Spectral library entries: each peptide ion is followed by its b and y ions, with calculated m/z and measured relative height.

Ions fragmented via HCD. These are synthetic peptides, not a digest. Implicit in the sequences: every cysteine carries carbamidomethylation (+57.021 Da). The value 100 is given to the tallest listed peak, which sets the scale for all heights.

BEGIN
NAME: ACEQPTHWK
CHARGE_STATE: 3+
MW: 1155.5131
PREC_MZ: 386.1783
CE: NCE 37
       mass/charge relative abundance                ion
           147.113               30.3                 y1
           232.075               32.2                 b2
           235.629                4.1               y3^2
           286.153                2.6               y4^2
           333.192              100.0                 y2
           334.679               14.3               y5^2
           361.118                6.7                 b3
           470.251               49.5                 y3
           489.176                1.2                 b4
           571.299               24.4                 y4
           668.352               35.5                 y5
           925.453                0.7                 y7
END

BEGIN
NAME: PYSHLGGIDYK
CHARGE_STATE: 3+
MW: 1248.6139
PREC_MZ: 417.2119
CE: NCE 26
       mass/charge relative abundance                ion
           147.113               29.2                 y1
           243.111               11.2               b4^2
           261.123                7.1                 b2
           299.653                5.9               b5^2
           310.176              100.0                 y2
           328.164                9.3               b6^2
           356.674                9.3               b7^2
           413.216                6.4               b8^2
           425.203                5.7                 y3
           451.740               12.7               y8^2
           470.730               97.9               b9^2
           485.214               31.4                 b4
           495.256               16.4               y9^2
           576.788               38.5              y10^2
           595.309               14.5                 y5
           598.298                5.2                 b5
           652.330               51.0                 y6
           712.341                7.9                 b7
           765.414               12.9                 y7
           940.452                7.5                 b9
END

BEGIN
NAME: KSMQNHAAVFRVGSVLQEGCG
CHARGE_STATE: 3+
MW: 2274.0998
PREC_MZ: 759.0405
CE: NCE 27
       mass/charge relative abundance                ion
           236.070               69.9                 y2
           293.091               26.6                 y3
           399.190               13.0               b7^2
           422.134               19.2                 y4
           434.708               12.2               b8^2
           484.243                7.9               b9^2
           550.193                8.2                 y5
           635.827               11.9              b11^2
           663.277                6.3                 y6
           685.362                8.4              b12^2
           757.388               12.8              b14^2
           806.922               72.0              b15^2
           863.464               89.0              b16^2
           927.494              100.0              b17^2
           992.015               65.3              b18^2
          1020.526               78.4              b19^2
END

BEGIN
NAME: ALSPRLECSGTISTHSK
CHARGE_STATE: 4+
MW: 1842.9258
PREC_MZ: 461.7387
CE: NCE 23
       mass/charge relative abundance                ion
           147.113                4.6                 y1
           185.128               26.0                 b2
           234.145                3.1                 y2
           272.160                3.9                 b3
           280.145                2.8               y5^2
           336.687                6.7               y6^2
           371.204                2.5                 y3
           387.211                3.0               y7^2
           459.238                4.7               y9^2
           472.251                5.6                 y4
           492.581                1.2              y13^3
           524.931               23.5              y14^3
           553.942              100.0              y15^3
           559.283               28.5                 y5
           586.790                1.3              b11^2
           591.637                8.9              y16^3
           672.367               13.3                 y6
           773.415                4.1                 y7
           786.894                3.7              y14^2
           830.410                5.3              y15^2
           830.437                5.3                 y8
           917.469                1.1                 y9
END

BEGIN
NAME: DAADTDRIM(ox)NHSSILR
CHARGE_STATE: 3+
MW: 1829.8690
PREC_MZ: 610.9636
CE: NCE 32
       mass/charge relative abundance                ion
           175.119               15.7                 y1
           187.071               98.7                 b2
           258.108               15.8                 b3
           288.203                2.2                 y2
           356.709               11.5               y6^2
           373.135                4.7                 b4
           401.287                3.5                 y3
           413.730                3.7               y7^2
           474.183                1.5                 b5
           487.248                6.7               y8^2
           488.319               22.6                 y4
           543.790                1.6               y9^2
           575.351               55.5                 y5
           621.840               14.6              y10^2
           628.770                4.7              b11^2
           672.286                3.2              b12^2
           679.354               13.9              y11^2
           712.410               10.0                 y6
           715.802                2.3              b13^2
           729.878               46.4              y12^2
           745.311                5.4                 b7
           787.391               74.8              y13^2
           822.910              100.0              y14^2
           826.453               11.3                 y7
           828.886                0.8              b15^2
           858.428                5.9              y15^2
           973.488                1.7                 y8
          1005.431                2.8                 b9
          1086.572                1.0                 y9
          1119.474                5.7                b10
END

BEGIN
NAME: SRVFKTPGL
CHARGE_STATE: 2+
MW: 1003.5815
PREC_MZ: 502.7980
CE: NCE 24
       mass/charge relative abundance                ion
           132.102                1.6                 y1
           244.140                3.9                 b2
           286.176              100.0                 y3
           360.214                1.7               b6^2
           387.224               17.9                 y4
           408.740                9.9               b7^2
           437.251               15.1               b8^2
           490.277                3.9                 b4
           515.319                2.2                 y5
           618.372               25.4                 b5
           662.387                1.9                 y6
           719.420               73.9                 b6
           761.456                4.1                 y7
END

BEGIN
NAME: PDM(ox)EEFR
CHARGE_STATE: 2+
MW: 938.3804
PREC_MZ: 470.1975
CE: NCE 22
       mass/charge relative abundance                ion
           175.119               27.5                 y1
           213.087               71.7                 b2
           322.187               99.1                 y2
           360.122               31.9                 b3
           364.158               18.5               y5^2
           451.230               36.2                 y3
           580.273               46.4                 y4
           618.208               56.3                 b5
           727.308               71.6                 y5
           842.335              100.0                 y6
END

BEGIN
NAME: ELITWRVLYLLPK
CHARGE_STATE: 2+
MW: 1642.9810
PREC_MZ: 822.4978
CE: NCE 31
       mass/charge relative abundance                ion
           147.113                8.1                 y1
           243.134                4.0                 b2
           244.166              100.0                 y2
           357.250                9.5                 y3
           470.334                1.9                 y4
           506.303                3.1               b8^2
           587.835                5.0               b9^2
           633.397                3.2                 y5
           644.377                3.6              b10^2
           644.892                2.4              y10^2
           757.977                2.8              y12^2
           898.515                2.0                 b7
          1011.599                8.1                 b8
          1174.662               16.8                 b9
          1287.746               28.8                b10
          1400.830               71.2                b11
          1401.862               53.6                y11
END